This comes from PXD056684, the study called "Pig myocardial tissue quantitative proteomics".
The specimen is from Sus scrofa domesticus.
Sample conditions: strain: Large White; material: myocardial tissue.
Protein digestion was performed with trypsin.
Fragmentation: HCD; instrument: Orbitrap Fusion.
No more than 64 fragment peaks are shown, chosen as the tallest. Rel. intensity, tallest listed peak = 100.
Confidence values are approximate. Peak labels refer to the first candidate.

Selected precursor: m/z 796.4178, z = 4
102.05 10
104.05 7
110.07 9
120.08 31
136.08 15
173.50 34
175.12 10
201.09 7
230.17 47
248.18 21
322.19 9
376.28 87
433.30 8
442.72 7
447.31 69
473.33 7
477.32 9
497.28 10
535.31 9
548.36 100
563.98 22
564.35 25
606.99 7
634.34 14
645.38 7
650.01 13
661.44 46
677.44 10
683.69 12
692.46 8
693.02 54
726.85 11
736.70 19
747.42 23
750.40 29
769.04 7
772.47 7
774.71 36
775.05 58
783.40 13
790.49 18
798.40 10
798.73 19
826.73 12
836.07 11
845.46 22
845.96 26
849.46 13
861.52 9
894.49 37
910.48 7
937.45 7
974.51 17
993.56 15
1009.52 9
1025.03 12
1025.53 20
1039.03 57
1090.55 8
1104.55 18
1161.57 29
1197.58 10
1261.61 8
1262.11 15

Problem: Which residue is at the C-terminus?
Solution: That is lysine (K).

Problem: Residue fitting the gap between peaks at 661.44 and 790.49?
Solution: The separation is 129.05, consistent with glutamate (E) at residue mass 129.04.

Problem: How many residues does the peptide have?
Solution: 21 amino acid residues.

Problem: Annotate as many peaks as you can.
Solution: 376.28: y1; 447.31: y2; 548.36: y3; 661.44: y4; 790.49: y5; 861.52: y6; 845.46: b10++; 563.98: b10+++; 606.99: b11+++; 974.51: b12++; 650.01: b12+++; 1039.03: b13++; 693.02: b13+++; 1104.55: b14++; 736.70: b14+++; 1161.57: b15++; 774.71: b15+++; 798.40: b16+++; 1261.61: b17++; 772.47: y5-H2O; 201.09: internal-AE; 102.05: imm E; 104.05: imm M; 230.17: cleaved tag; 775.05: b15+++ iso1; 798.73: b16+++ iso1; 845.96: b10++ iso1; 1262.11: b17++ iso1

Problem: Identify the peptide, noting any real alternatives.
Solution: {"[TMT6plex]-VK[TMT6plex]EMTERLEDEEEMNAELTAK[TMT6plex]": "99%"}

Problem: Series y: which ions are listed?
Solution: y1, y2, y3, y4, y5 and y6.

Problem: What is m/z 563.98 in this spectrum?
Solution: The ion b10+++ accounts for m/z 563.98: the first 10 residues (VKEMTERLED), charge 3+.